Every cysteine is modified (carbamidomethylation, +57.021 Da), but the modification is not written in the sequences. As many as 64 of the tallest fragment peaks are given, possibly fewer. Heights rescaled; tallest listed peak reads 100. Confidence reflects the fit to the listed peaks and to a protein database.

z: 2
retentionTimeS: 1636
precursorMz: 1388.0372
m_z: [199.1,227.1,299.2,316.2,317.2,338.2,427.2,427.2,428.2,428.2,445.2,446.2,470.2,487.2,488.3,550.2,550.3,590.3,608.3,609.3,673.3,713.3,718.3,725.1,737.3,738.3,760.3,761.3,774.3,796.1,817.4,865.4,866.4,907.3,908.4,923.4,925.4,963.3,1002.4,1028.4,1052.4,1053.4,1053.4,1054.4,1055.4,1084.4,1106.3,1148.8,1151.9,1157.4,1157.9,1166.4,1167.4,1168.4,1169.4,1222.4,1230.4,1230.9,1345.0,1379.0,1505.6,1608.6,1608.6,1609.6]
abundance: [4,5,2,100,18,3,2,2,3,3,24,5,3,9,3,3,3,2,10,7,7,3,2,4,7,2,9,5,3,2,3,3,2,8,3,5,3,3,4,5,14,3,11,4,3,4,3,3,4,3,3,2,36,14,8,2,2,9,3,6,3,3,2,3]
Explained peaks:
316.2	y3+
445.2	y4+
608.3	y5+
737.3	y6+
865.4	y7+
1028.4	y8+
1157.4	y9+
1608.6	y13+
487.2	b4+
673.3	b6+
760.3	b7+
923.4	b8+
1052.4	b9+
1167.4	b10+
299.2	y3-NH3+
427.2	y4-H2O+
428.2	y4-NH3+
590.3	y5-H2O+
1379.0	p-H2O++
446.2	y4+ M+1
488.3	b4+ M+1
738.3	y6+ M+1
761.3	b7+ M+1
866.4	y7+ M+1
1053.4	b9+ M+1
1168.4	b10+ M+1
Best hit: MEPEGESYEDPPQEEYQEYEPEA (prob. 0.99)
Chemical formula: C119H163N25O50S | Calculated mass: 2774.0701 Da | Precursor mass error: -3.7 ppm | Matched intensity: 64% | Backbone bonds with an ion: 13 of 22 | Protein's organism: Homo sapiens | Neutral mass: 2774.060 Da | Order not shown by the fragments: M1-E4, G5-E6, P11-E14, P21-A23

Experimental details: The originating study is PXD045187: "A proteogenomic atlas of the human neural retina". The material is from Homo sapiens. Sample details: material: neural retina; clinical group: healthy (no visual impairment). Cleavage enzyme: chymotrypsin. What were the spectra measured on? timsTOF Pro 2. The fragment scans are low resolution (about ±0.5 m/z).